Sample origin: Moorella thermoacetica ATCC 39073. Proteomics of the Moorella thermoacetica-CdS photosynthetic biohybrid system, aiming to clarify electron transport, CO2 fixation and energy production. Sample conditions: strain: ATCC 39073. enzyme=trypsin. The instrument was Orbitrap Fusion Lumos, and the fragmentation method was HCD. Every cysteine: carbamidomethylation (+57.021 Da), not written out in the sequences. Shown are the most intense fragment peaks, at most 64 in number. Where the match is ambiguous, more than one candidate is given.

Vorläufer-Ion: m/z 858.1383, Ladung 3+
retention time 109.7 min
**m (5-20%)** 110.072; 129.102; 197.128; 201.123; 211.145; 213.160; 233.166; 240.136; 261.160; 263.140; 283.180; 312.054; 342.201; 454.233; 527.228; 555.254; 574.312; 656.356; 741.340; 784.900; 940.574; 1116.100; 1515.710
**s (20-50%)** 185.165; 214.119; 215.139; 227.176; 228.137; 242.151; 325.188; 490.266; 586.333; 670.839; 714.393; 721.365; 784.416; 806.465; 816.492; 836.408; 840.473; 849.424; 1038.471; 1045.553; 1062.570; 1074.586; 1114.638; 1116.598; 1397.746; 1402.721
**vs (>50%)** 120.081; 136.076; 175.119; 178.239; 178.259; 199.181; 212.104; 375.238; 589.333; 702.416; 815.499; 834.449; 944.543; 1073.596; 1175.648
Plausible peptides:
1. LLDPPLHEFLPNIEELLVDVTR | 99%
Modifications: none
Elemental formula: C119H190N28O35
Calculated mass: 2571.3948 Da
Precursor error: -0.7 ppm
Explained intensity: 53%
Measured neutral mass: 2571.393 Da
Ions assigned:
110.072 imm H
120.081 imm F
175.119 y_1
185.165 internal LV-CO
199.181 a_2
201.123 internal VT
211.145 internal PL
212.104 internal PN
213.160 internal LV
227.176 b_2
233.166 internal FL-CO
261.160 internal FL
325.188 internal LPN
342.201 b_3
375.238 y_3
454.233 internal PNIE
490.266 y_4
589.333 y_5
702.416 y_6
721.365 internal PPLHEF
815.499 y_7
944.543 y_8
1062.570 b_9
1073.596 y_9
1116.100 y_19²⁺
1116.598 y_19²⁺ iso1
1175.648 b_10
1397.746 y_12